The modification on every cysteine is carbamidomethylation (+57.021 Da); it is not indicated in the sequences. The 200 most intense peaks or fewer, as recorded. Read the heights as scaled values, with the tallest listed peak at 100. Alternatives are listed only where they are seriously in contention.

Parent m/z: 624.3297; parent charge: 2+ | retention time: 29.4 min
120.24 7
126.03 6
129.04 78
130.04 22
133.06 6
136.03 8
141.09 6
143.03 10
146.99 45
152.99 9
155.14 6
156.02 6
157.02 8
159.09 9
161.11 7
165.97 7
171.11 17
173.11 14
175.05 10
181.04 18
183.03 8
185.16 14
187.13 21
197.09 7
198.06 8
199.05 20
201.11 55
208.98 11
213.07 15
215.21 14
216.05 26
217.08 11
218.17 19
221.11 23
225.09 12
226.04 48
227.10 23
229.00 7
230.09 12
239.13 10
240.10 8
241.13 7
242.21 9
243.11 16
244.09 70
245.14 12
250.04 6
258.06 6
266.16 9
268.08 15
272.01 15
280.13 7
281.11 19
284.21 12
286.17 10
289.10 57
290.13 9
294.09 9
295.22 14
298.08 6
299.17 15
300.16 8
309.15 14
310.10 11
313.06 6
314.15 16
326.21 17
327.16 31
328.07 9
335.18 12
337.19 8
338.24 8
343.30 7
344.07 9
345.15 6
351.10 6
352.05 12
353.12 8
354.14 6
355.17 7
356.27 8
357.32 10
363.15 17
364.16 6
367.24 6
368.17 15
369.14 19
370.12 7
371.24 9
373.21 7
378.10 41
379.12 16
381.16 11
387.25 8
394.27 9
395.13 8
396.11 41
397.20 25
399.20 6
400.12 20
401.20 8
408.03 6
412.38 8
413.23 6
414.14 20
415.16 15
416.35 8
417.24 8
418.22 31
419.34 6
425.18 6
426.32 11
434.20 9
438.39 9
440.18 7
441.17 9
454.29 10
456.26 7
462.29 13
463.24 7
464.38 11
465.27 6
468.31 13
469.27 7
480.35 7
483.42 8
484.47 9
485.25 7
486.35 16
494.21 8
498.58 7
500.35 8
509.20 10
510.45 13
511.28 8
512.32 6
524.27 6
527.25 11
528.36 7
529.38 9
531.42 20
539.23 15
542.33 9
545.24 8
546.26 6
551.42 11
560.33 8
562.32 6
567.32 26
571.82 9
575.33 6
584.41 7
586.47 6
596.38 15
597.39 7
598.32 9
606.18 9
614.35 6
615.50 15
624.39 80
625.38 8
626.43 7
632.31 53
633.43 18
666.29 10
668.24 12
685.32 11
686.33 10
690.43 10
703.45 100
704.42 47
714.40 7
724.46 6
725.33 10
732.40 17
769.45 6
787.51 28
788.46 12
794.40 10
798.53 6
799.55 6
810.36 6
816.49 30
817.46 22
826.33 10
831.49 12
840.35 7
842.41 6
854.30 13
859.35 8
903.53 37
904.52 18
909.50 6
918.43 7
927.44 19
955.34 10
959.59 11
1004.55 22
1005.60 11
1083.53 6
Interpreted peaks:
146.99 y1 +K
218.17 y2 +A
289.10 y3 +A
418.22 y4 +E
531.42 y5 +L
632.31 y6 +T
703.45 y7 +A
816.49 y8 +L
903.53 y9 +S
1004.55 y10 +T
244.09 b2 +EN
345.15 b3 +T
545.24 b5 +SL
129.04 y1-H2O
201.11 y2-NH3
614.35 y6-H2O
798.53 y8-H2O
226.04 b2-H2O
327.16 b3-H2O
414.14 b4-H2O
527.25 b5-H2O
598.32 b6-H2O
1083.53 b11-H2O
216.05 a2
615.50 prec-H2O++
419.34 y4 isotope
633.43 y6 isotope
704.42 y7 isotope
904.52 y9 isotope
1005.60 y10 isotope
Proposed peptide: ENTSLATLEAAK, probability 0.99
Calculated monoisotopic mass: 1246.6405 Da | Explained intensity: 32% | Bonds covered: 10 of 11 | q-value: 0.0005

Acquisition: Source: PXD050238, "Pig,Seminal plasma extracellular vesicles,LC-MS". The sample comes from Sus scrofa domesticus. Extracellular vesicles isolated from seminal plasma by differential ultracentrifugation and 0.22 µm filtration; lysed in 8 M urea, reduced, alkylated, trypsin-digested by FASP; C18 nano-LC with 12-step separation on Orbitrap Fusion, data-dependent MS/MS. Conditions of this sample: strain: Yorkshire; material: seminal plasma extracellular vesicles; extract: ultracentrifugation-isolated vesicles, urea lysis, FASP trypsin digest. The protease used was trypsin. Data were collected with HCD fragmentation on Orbitrap Fusion. Fragments were measured at unit resolution, so match them within 0.5 m/z.